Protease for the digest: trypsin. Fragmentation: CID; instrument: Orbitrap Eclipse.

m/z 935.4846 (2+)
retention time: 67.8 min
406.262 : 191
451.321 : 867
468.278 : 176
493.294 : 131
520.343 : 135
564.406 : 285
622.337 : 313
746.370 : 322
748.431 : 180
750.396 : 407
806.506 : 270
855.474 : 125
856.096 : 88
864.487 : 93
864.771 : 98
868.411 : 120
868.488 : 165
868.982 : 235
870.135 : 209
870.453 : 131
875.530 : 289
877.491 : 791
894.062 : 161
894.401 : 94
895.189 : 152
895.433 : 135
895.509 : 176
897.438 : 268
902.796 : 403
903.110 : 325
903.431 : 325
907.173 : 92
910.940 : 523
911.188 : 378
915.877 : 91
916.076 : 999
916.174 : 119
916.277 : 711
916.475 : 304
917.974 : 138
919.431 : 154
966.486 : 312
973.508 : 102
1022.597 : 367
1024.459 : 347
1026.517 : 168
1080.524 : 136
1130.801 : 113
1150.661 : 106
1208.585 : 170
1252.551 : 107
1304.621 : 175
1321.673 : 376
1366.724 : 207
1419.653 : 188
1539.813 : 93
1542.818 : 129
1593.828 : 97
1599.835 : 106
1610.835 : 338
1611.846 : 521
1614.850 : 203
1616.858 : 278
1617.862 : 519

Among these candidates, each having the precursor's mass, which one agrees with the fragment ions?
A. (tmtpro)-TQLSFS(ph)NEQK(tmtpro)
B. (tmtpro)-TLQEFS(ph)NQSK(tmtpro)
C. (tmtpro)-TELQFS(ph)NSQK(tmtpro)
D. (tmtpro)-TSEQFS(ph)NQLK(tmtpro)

Best fit: D
How many b and y ions does each candidate match? 3 for A, 3 for B, 3 for C and 9 for D.

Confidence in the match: high, 99%
Assigned peaks:
b1+	406.262
y1+	451.321
b2+	493.294
y2+	564.406
b3+	622.337
b4+	750.396
y4+	806.506
y5-H3PO4+	875.530
b6-H3PO4+	966.486
y5+	973.508
y6-H3PO4+	1022.597
b7-H3PO4+	1080.524
y7-H3PO4+	1150.661
b8-H3PO4+	1208.585
b9-H3PO4+	1321.673
y9-H3PO4+	1366.724
b9+	1419.653